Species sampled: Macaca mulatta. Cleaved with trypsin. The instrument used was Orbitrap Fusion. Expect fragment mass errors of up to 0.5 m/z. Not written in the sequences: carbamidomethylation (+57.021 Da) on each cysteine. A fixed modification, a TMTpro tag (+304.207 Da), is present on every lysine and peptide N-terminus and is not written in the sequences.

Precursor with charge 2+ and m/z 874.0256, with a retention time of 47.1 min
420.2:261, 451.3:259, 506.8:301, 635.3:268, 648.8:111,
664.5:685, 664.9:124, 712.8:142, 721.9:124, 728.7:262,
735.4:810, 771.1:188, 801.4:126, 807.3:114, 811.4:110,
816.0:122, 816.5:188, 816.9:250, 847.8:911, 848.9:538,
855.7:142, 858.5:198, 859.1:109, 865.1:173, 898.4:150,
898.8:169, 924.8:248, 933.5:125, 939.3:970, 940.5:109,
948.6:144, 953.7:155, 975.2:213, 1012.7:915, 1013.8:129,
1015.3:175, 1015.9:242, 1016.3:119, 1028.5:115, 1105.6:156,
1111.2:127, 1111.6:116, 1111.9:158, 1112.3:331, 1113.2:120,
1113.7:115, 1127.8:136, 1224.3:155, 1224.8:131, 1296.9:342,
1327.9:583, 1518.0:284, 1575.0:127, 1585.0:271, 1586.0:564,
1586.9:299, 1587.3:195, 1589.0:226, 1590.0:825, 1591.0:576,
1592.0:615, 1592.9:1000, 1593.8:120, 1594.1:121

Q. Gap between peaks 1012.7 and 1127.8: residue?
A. The residue matching the gap of 115.1 is aspartate (D), residue mass 115.0.

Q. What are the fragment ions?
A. y3 (1012.7), b4 (735.4), y6++ (664.5), y6 (1327.9), b6 (1296.9), b1 (420.2), y1 (451.3), precursor-H2O++ (865.1), y4 (1127.8), y3 M+1 (1013.8)

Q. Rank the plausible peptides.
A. {"DSLDKEK": "90%"}

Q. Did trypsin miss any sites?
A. Cleavage did not occur after K5; the total is 1.